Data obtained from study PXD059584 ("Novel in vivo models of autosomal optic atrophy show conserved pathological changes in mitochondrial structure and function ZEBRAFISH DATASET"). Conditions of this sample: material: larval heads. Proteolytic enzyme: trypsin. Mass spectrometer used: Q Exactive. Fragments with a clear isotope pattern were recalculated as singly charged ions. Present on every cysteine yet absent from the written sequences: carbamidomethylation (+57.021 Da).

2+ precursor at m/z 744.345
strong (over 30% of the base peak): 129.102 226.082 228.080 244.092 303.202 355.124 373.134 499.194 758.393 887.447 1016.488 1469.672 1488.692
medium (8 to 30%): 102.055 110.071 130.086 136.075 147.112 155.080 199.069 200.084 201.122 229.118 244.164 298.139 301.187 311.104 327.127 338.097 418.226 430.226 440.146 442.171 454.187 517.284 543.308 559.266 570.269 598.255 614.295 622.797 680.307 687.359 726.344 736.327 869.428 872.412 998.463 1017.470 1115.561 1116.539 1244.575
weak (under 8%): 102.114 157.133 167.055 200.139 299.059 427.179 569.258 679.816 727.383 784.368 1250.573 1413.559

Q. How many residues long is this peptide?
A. 13 residues.

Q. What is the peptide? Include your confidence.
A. ENEVEEAKEEGPK [0.99]

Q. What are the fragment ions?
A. 1016.488 y9 | 373.134 b3 | 355.124 b3-18 | 226.082 b2-18 | 129.102 y1-18 | 887.447 y8 | 244.092 b2 | 758.393 y7 | 301.187 y3 | 1115.561 y10 | 147.112 y1 | 102.055 a1 | 687.359 y6 | 201.122 int. EV-28 | 430.226 y4 | 614.295 y11-17^2 | 559.266 y5 | 244.164 y2 | 454.187 b4-18 | 622.797 y11^2 | 998.463 y9-18 | 229.118 int. EV | 1244.575 y11 | 155.080 int. GP | 869.428 y8-18 | 130.086 y1-17 | 200.139 int. AK | 679.816 y12^2